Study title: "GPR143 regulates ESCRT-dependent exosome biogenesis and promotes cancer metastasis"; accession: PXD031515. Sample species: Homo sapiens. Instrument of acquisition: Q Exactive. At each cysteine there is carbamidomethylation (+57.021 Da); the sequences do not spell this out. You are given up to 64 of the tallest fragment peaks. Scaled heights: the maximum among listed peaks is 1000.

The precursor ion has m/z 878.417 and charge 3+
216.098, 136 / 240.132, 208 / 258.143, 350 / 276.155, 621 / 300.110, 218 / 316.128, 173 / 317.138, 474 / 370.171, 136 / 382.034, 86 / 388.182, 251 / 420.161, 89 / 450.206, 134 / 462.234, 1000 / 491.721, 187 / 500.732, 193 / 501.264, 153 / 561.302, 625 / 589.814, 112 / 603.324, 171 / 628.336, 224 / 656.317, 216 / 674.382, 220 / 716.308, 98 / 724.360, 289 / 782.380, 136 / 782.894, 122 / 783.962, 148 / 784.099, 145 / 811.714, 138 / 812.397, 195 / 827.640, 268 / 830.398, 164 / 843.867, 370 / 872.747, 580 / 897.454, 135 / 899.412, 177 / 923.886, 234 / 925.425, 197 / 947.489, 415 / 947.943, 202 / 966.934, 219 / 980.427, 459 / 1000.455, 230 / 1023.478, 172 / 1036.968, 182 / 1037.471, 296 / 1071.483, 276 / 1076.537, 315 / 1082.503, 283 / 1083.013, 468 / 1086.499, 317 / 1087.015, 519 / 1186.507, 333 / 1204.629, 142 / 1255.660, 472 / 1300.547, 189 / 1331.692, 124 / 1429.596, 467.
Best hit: CRPLEENTADNEKECIIVWEK - 99%
Source protein: E3 SUMO-protein ligase RanBP2 (RANBP2, P49792) | Residues: 2696-2716 | Organism: Homo sapiens | Measured neutral mass: 2632.229 Da
Assigned peaks:
276.155,y2
462.234,y3
561.302,y4
674.382,y5
947.489,y7
1076.537,y8
1204.629,y9
724.360,y11++
317.138,b2
656.317,b5
899.412,b7
450.206,b7++
1000.455,b8
500.732,b8++
1071.483,b9
1186.507,b10
1300.547,b11
1429.596,b12
843.867,b14++
923.886,b15++
980.427,b16++
1036.968,b17++
1086.499,b18++
258.143,y2-H2O
300.110,b2-NH3
491.721,b8-H2O++
872.747,precursor-NH3+++
216.098,internal NT
316.128,internal WE
1037.471,b17++ isotope
1087.015,b18++ isotope